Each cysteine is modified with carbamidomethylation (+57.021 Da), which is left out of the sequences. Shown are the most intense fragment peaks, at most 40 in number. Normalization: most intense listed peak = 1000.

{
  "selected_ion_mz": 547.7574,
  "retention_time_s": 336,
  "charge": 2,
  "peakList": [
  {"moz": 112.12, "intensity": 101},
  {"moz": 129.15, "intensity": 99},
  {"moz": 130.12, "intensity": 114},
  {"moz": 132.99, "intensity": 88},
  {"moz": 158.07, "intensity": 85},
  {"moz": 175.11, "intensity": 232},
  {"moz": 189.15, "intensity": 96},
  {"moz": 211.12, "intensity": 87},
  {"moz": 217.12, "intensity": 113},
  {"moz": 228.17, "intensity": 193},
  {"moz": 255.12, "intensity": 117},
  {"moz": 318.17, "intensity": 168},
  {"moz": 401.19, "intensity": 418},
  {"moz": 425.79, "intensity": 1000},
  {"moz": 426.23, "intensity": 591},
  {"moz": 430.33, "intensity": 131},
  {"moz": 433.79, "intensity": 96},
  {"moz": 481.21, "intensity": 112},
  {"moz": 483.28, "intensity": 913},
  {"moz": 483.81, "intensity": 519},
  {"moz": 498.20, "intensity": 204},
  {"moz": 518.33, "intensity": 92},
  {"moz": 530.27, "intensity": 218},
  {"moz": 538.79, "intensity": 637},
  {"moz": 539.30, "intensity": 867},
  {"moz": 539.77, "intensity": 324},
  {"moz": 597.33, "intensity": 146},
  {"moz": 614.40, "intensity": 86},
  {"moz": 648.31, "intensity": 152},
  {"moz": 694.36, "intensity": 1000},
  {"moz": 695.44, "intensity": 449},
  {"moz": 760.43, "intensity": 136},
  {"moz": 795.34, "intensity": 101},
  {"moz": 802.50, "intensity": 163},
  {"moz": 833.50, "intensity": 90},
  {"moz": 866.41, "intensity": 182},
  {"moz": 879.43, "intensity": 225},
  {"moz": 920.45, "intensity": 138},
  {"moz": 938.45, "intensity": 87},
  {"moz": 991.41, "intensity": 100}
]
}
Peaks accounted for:
* 175.11 = y1 +R
* 498.20 = y3 +YC
* 694.36 = y5 +PV
* 425.79 = y6(2+) +R
* 483.28 = y7(2+) +D
* 401.19 = b3 +EDR
* 760.43 = b6 +PVY
* 920.45 = b7 +C
* 158.07 = y1-17
* 318.17 = y2-17
* 833.50 = y6-17
* 217.12 = a2
* 481.21 = b4-17 or y3-17
* 597.33 = y4 or b5
* 538.79 = precursor-18(2+)
* 695.44 = y5 isotope
Best hit: EDRPVYCR
Certainty: firm
Mods: only the fixed ones
Theoretical neutral mass: 1093.4975 Da
Precursor error: +2.5 ppm
Intensity explained: 55%
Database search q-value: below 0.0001
Residues the ladder does not order: P4-V5

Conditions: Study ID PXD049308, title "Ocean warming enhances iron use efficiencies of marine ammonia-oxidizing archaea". Material from Nitrosopumilus maritimus SCM1 was analysed. The sample: strain: SCM1; material: whole cells; medium: trace metal clean medium with 1 mM ammonia. Digestion enzyme: trypsin. Data acquired on Orbitrap Fusion. Fragment m/z values are accurate only to about 0.5.